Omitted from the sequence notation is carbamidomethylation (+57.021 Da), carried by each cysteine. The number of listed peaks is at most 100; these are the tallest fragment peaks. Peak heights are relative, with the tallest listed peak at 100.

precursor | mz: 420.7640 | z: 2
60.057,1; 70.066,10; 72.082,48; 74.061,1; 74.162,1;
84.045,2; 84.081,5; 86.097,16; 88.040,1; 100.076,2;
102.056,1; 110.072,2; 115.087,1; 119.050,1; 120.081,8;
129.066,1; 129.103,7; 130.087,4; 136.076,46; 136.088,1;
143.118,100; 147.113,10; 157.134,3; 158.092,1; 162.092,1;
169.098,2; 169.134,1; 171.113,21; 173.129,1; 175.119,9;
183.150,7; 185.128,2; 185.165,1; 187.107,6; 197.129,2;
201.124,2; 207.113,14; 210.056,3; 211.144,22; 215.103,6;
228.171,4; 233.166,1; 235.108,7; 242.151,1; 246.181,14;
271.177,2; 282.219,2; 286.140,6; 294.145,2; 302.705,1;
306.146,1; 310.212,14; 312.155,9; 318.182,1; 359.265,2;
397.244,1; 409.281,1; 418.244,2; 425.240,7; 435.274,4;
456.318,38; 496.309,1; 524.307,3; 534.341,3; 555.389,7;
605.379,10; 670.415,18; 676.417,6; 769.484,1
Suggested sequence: AVDVPLVK
Assignment confidence: very high, 99%
Alternatives: none
Modifications: none | Error: +2.1 ppm | Intensity explained: 71% | Backbone bonds with an ion: 7 of 7 | Source protein: Pre-mRNA-splicing factor 8 homolog (prp-8, P34369) | Position in protein: 413-420 | Species: Caenorhabditis elegans | Order not shown by the fragments: none
Assignments: 70.066 is immonium P, 72.082 is immonium V, 84.081 is immonium K-NH3, 86.097 is immonium L/I, 88.040 is immonium D, 129.103 is y1-H2O+, 130.087 is y1-NH3+, 143.118 is a2+, 147.113 is y1+, 169.134 is int(VP-CO), 171.113 is b2+, 183.150 is int(PL-CO), 187.107 is int(VD-CO), 197.129 is int(VP), 211.144 is int(PL), 215.103 is int(VD), 228.171 is y2-H2O+, 246.181 is y2+, 286.140 is b3+, 310.212 is int(VPL), 312.155 is int(DVP), 359.265 is y3+, 409.281 is int(VPLV), 425.240 is int(DVPL), 456.318 is y4+, 555.389 is y5+, 670.415 is y6+, 769.484 is y7+
Another precursor seems to contribute: YAAVFIR/2 at m/z 420.24, with 175.119 is y1+, 235.108 is b2+, 306.146 is b3+, 435.274 is y3+, 534.341 is y4+, 605.379 is y5+, 676.417 is y6+

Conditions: The study's record names Caenorhabditis elegans and Homo sapiens. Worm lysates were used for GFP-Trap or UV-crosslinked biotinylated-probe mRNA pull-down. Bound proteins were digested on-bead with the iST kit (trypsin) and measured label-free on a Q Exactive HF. For digestion, trypsin was used. Tandem mass spectra were obtained on Q Exactive HF by means of HCD fragmentation.